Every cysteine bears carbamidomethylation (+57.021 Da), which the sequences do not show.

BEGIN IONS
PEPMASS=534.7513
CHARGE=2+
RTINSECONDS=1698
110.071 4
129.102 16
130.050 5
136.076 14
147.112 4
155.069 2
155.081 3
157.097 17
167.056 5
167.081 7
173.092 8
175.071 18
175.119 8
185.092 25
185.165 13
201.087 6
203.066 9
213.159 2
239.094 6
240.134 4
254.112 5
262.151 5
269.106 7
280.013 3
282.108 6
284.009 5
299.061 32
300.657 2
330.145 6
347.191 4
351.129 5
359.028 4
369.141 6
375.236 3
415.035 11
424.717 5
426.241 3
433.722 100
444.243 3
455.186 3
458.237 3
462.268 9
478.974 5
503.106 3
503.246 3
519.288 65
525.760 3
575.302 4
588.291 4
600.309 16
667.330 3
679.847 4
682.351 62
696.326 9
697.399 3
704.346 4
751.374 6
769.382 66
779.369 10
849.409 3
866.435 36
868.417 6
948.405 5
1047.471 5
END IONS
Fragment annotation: y8++ = 433.722, y7 = 769.382, y5 = 519.288, y6 = 682.351, y8 = 866.435, internal SP = 185.092, a2 = 175.071, internal SP-CO = 157.097, immonium Y = 136.076, y4 = 462.268, b2 = 203.066, y1 = 175.119, internal SP-H2O = 167.081, y7-H2O = 751.374, b3-H2O = 282.108, b4-H2O = 369.141, y2 = 262.151, y8-H2O++ = 424.717, y3 = 375.236, y8-NH3 = 849.409
Call: DSPSYGSLSR [99%]
PTMs: none
Theoretical neutral mass: 1067.4884 Da
Precursor mass error: -0.3 ppm
Share of listed intensity explained: 64%
Cleavages seen: 8 of 9
Protein: Splicing regulator ARVCF (ARVCF, O00192)
Location: 197-206
Observed mass: 1067.488 Da
Order taken from the database: D1-S2

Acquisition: Sample: Homo sapiens. Enzyme: trypsin. The fragments were produced by HCD.